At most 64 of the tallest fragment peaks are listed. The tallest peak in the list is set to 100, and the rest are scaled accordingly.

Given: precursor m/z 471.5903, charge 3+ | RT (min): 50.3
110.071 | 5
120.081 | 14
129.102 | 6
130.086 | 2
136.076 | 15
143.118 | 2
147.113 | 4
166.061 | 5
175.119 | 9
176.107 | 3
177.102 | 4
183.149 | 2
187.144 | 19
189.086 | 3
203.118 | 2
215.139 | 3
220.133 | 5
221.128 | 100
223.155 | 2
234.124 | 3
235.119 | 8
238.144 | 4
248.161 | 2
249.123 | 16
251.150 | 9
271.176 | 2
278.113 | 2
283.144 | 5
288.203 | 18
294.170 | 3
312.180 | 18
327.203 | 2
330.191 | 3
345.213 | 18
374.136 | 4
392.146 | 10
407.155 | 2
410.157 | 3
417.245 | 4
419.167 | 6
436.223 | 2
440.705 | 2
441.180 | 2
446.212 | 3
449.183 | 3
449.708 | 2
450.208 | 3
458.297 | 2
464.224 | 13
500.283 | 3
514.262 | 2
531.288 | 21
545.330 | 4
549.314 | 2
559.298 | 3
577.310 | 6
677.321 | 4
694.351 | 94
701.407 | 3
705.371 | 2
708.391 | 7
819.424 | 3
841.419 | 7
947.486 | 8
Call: HPTAGLQYSLPTK
ID confidence: firm
Modified residues: none; Elemental formula: C64H101N17O19; Intensity explained: 19%; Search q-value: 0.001; From protein: Mitochondrial ribosomal protein MRP51, fungi (A0A0F7SKT7); Order taken from the database: H1-P2, T3-G5
Marked peaks: 147.113: y1 +K, 248.161: y2 +T, 345.213: y3 +P, 458.297: y4 +L, 545.330: y5 +S, 708.391: y6 +Y, 235.119: b2 +HP, 464.224: b5 +TAG, 577.310: b6 +L, 705.371: b7 +Q, 129.102: y1-H2O, 130.086: y1-NH3, 327.203: y3-H2O, 819.424: y7-NH3, 446.212: b5-H2O, 559.298: b6-H2O, 549.314: a6, 110.071: immonium H, 136.076: immonium Y

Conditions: Sample from Phaffia rhodozyma. The sample: strain: CBS 6938; material: cells; time: 12 h culture; extract: K-ε-GG ubiquitin remnant peptide enrichment. Enzyme used for proteolysis: trypsin. Instrument: Q Exactive HF-X; fragmentation: HCD.